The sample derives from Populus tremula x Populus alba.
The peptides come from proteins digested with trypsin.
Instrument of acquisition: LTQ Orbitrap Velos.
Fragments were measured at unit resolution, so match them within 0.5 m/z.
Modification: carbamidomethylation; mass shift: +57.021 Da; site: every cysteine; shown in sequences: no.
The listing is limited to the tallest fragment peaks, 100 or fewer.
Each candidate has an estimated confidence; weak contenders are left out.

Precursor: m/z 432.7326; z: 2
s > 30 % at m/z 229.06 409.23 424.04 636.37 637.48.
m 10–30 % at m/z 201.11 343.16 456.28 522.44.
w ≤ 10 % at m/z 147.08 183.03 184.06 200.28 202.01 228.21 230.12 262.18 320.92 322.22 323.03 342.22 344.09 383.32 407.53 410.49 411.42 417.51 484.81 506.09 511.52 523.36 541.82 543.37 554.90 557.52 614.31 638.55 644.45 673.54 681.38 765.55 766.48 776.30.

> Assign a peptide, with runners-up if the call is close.
VENISFR
Confidence: 0.90
Competing matches: VELNSFR (prob. 0.05)

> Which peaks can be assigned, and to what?
a2 201.11
b2 229.06
y2 322.22
b3 343.16
y6²⁺ 383.32
y3 409.23
precursor-H2O²⁺ 424.04
b4 456.28
y4 522.44
y4 M+1 523.36
b5 543.37
y5 636.37
y5 M+1 637.48
y6 765.55
y6 M+1 766.48

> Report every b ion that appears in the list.
b2, b3, b4 and b5.

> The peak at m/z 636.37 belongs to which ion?
The peak at m/z 636.37 comes from y5, that is, the last 5 residues (NISFR), charge 1+.

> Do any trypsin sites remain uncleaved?
Count: 0.